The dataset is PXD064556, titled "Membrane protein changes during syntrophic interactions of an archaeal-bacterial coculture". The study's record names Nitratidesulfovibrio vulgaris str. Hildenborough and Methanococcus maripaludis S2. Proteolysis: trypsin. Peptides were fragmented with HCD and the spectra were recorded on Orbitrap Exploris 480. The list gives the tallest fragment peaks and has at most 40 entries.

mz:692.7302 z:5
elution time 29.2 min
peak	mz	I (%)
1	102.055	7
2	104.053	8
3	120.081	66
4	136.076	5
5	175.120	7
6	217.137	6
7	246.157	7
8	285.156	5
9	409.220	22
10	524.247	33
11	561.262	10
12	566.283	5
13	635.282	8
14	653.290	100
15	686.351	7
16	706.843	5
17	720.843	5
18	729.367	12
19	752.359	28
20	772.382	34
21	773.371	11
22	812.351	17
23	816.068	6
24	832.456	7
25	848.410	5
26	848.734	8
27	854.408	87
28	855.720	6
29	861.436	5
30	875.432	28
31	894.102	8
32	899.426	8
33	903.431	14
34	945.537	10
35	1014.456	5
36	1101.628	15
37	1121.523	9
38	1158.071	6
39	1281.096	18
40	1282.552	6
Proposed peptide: IMGHRQPGEDYKTVHPPLEEMDFVEDYAR
Assignment confidence: very high
Could also be: n/a
Modified residues: none; Cleavages seen: 14 of 28; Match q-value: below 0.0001; Organism: Methanococcus maripaludis; Precursor neutral mass: 3458.615 Da; Residues whose order the peaks leave open: I1-D10, Y11-K12, T13-H15, P16-L18
Identified fragments: 102.055 (Imm-E) | 104.053 (Imm-M) | 120.081 (Imm-F) | 136.076 (Imm-Y) | 175.120 (y1) | 217.137 (a2) | 246.157 (y2) | 409.220 (y3) | 524.247 (y4) | 561.262 (b10++) | 566.283 (internal PPLEE) | 635.282 (y5-H2O) | 653.290 (y5) | 686.351 (b18+++) | 706.843 (b12++) | 729.367 (b19+++) | 752.359 (y6) | 772.382 (b20+++) | 816.068 (b21+++) | 854.408 (b22+++) | 875.432 (b15++) | 899.426 (y7) | 903.431 (b23+++) | 1014.456 (y8) | 1121.523 (b10) | 1158.071 (b20++) | 1281.096 (b22++)
Likely co-fragmented peptide: NAVGVISQTDILR [z=2] - 285.156 (b3) | 832.456 (y7) | 945.537 (y8) | 1101.628 (y10)